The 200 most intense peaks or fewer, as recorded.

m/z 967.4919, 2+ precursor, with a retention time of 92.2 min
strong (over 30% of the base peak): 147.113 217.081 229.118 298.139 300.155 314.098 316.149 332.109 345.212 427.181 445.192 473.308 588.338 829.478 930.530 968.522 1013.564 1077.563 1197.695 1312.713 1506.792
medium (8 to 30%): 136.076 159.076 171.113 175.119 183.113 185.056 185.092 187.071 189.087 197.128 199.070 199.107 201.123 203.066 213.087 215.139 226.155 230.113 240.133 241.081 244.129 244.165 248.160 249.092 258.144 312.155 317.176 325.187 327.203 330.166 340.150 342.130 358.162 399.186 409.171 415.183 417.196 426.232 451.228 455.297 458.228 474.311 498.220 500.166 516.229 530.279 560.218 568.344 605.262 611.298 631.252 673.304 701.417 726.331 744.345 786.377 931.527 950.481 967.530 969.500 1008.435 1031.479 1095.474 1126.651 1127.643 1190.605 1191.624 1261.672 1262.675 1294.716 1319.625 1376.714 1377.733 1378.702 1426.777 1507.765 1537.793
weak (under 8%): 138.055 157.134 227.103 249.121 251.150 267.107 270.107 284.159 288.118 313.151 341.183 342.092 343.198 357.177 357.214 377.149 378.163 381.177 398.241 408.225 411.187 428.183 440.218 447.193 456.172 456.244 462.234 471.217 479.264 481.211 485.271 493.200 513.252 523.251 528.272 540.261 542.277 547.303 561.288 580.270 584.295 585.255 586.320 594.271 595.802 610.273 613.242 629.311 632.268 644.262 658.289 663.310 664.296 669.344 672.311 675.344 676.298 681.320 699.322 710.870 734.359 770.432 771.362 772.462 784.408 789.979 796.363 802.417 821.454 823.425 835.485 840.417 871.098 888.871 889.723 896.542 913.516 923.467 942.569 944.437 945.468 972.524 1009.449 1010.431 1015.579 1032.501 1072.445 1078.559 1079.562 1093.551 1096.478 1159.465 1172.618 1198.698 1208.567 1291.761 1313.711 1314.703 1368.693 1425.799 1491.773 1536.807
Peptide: IDSEIDALM[Oxidation]TGALDKPTK
Reliability: 99%
Other contenders: none
Modifications: oxidation on M9; Elemental formula: C82H140N20O31S; Mass error: -1.1 ppm; Matched intensity: 57%; Bond coverage: 16 of 17; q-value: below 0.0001; Observed mass: 1932.969 Da
Assigned peaks: 147.113 [y1], 248.160 [y2], 345.212 [y3], 473.308 [y4], 588.338 [y5], 701.417 [y6], 772.462 [y7], 829.478 [y8], 930.530 [y9], 1077.563 [y10], 1261.672 [y12], 1376.714 [y13], 229.118 [b2], 316.149 [b3], 445.192 [b4], 673.304 [b6], 744.345 [b7], 327.203 [y3-H2O], 455.297 [y4-H2O], 1013.564 [y10-CH4SO], 530.279 [y10-H2O²⁺], 1126.651 [y11-CH4SO], 1172.618 [y11-H2O], 1312.713 [y13-CH4SO], 1425.799 [y14-CH4SO], 298.139 [b3-H2O], 427.181 [b4-H2O], 540.261 [b5-H2O], 726.331 [b7-H2O], 786.377 [b15-H2O²⁺], 201.123 [a2], 417.196 [a4], 159.076 [int(TG)], 171.113 [int(PT-CO)], 185.056 [int(DS-H2O)], 187.071 [int(DA)], 189.087 [int(SE-CO)], 199.070 [int(SE-H2O)], 199.107 [int(PT)], 203.066 [int(DS)], 217.081 [int(SE)], 226.155 [int(KP)], 230.113 [int(TGA)], 244.129 [int(DK)], 249.092 [int(M[Oxidation]T)], 300.155 [int(IDA)], 312.155 [int(SEI-H2O)], 314.098 [int(DSE-H2O)], 330.166 [int(SEI)], 332.109 [int(DSE)], 340.150 [int(EID-H2O)], 341.183 [int(DKP)], 343.198 [int(TGAL)], 357.177 [int(GALD)], 357.214 [int(LDK)], 358.162 [int(EID)], 377.149 [int(M[Oxidation]TGA)], 447.193 [int(DALM[Oxidation])], 428.183 [b4-H2O iso1], 474.311 [y4 iso1], 931.527 [y9 iso1], 1078.559 [y10 iso1], 1079.562 [y10 iso2], 1262.675 [y12 iso1], 1313.711 [y13-CH4SO iso1]

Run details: The sample material stems from Schistosoma mansoni. Sample details: material: male head; time: adult, 45 days after mouse infection; sex: male. The sample was digested using trypsin.